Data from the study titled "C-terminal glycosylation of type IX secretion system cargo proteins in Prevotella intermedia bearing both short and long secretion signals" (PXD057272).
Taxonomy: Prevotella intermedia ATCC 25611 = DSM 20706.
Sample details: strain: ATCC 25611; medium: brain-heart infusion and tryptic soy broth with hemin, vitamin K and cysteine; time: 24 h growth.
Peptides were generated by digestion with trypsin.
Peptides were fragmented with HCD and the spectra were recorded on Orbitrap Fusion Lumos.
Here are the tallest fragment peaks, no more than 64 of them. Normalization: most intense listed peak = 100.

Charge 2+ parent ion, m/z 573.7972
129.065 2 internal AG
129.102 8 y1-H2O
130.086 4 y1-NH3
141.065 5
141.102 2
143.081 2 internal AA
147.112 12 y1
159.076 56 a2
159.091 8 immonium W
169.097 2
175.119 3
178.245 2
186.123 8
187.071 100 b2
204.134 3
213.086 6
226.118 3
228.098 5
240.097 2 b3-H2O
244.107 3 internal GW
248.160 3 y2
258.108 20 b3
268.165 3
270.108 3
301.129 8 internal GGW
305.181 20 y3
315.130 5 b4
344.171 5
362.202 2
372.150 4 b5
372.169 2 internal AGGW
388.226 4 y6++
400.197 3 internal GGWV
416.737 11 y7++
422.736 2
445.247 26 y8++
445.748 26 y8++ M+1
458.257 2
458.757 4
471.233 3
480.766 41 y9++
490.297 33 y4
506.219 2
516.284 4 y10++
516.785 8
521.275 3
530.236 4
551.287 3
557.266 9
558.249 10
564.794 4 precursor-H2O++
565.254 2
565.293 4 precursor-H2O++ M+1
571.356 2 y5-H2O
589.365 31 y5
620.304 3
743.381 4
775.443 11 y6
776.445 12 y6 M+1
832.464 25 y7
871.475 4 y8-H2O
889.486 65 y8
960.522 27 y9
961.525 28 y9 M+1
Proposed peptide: DAAGGWVK(+57.02)GTK (0.75); another sequence or form (0.25)
Observed mass: 1145.580 Da